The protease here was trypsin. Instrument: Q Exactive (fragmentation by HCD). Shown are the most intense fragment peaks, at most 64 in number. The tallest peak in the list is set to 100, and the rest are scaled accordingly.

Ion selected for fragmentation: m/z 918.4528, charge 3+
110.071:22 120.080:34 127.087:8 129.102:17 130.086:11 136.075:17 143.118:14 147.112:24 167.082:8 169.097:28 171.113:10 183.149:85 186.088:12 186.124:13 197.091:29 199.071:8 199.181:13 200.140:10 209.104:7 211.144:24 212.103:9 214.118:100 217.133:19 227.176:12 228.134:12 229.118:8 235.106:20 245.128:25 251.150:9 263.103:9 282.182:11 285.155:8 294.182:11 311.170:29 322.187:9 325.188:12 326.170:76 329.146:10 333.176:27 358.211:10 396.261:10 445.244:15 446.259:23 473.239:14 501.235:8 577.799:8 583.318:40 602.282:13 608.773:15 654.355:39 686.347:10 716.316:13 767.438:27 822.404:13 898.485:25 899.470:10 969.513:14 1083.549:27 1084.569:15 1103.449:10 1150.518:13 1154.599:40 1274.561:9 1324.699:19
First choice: VNPIDFENSEGNLGIANAMLAHLGEK
Confidence in the match: 0.99
Modified residues: none; Molecular formula: C119H189N33O40S; Precursor mass error: -4.5 ppm; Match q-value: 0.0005; Precursor neutral mass: 2752.337 Da; Order not fixed by the main ion series: V1-N2, I4-F6, E7-L13, G14-I15, G24-E25
Fragment annotation: y1 147.112, y3 333.176, y4 446.259, y5 583.318, y6 654.355, y7 767.438, y8 898.485, y9 969.513, y10 1083.549, y11 1154.599, y11^2 577.799, y13 1324.699, b2 214.118, b3 311.170, b6 686.347, y1-H2O 129.102, y1-NH3 130.086, b2-NH3 197.091, a2 186.124, LG-CO internal 143.118, LG internal 171.113, PI-CO internal 183.149, AN internal 186.088, NL-CO internal 200.140, AH internal 209.104, PI internal 211.144, NP internal 212.103, NL internal 228.134, ID internal 229.118, DF-CO internal 235.106, HL internal 251.150, DF internal 263.103, GNL internal 285.155, LAH internal 322.187, NPI internal 325.188, PID internal 326.170, PIDF internal 473.239, PIDFE internal 602.282, Imm-H 110.071, Imm-F 120.080